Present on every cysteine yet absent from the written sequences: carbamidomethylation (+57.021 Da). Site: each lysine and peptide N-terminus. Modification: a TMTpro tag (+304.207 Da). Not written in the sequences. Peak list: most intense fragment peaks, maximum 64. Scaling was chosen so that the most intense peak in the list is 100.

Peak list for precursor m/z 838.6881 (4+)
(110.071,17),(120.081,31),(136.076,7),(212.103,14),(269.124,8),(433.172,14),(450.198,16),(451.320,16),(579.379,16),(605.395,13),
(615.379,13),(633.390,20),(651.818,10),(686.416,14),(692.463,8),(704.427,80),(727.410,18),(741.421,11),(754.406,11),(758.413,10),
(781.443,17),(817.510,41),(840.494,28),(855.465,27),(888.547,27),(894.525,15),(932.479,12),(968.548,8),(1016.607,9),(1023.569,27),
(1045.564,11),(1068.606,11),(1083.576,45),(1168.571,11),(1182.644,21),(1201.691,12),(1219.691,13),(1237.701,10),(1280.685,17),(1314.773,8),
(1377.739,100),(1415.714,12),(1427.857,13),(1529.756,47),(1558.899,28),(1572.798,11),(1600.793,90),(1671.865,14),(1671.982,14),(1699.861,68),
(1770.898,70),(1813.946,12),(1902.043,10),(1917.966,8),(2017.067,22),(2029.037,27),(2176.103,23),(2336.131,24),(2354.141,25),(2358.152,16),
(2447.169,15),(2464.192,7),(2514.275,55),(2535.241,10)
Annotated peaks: 727.41 y_6, 840.49 y_7, 1068.61 y_9, 1280.69 y_11, 1377.74 y_12, 1813.95 y_16, 2029.04 y_18, 2176.10 y_19, 2336.13 y_20, 1168.57 y_20++, 2464.19 y_21, 2535.24 y_22, 633.39 b_4, 704.43 b_5, 817.51 b_6, 888.55 b_7, 1016.61 b_8, 2447.17 y_21-NH3, 615.38 b_4-H2O, 686.42 b_5-H2O, 605.40 a_4, 110.07 imm H, 120.08 imm F
Top hit: LGGTALAQCFSQLGEHPPDLDLPENLVR
Certainty: good, 90%
Molecular formula: C141[13C]7H236N38[15N]2O46S | Mass error: -0.6 ppm | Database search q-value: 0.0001 | Source protein: Phosphoribosylformylglycinamidine synthase (Pfas, D4AB17) | Organism: Rattus norvegicus | Order taken from the database: L1-T4, S11-Q12, L13-H16, P18-D19, L20-D21, P23-R28
Probable co-eluting peptide: AYLELEITLSQEQIQK, charge 3, m/z 838.82; its peaks: 451.32 y_1, 579.38 y_2, 692.46 y_3, 781.44 b_4, 894.53 b_5, 1023.57 b_6, 1237.70 b_8

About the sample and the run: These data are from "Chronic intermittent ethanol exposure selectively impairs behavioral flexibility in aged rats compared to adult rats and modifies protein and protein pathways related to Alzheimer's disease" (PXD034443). Taxonomy: Rattus norvegicus. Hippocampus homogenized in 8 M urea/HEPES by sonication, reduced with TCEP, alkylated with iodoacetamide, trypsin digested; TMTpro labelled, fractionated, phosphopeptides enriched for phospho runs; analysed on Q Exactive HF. Recorded for this sample: material: hippocampus; time: aged (70 weeks old at start); tmt mix: ethanol gavage and water gavage rats; fraction: 3. The proteins were cleaved with trypsin. Data were collected on Q Exactive HF.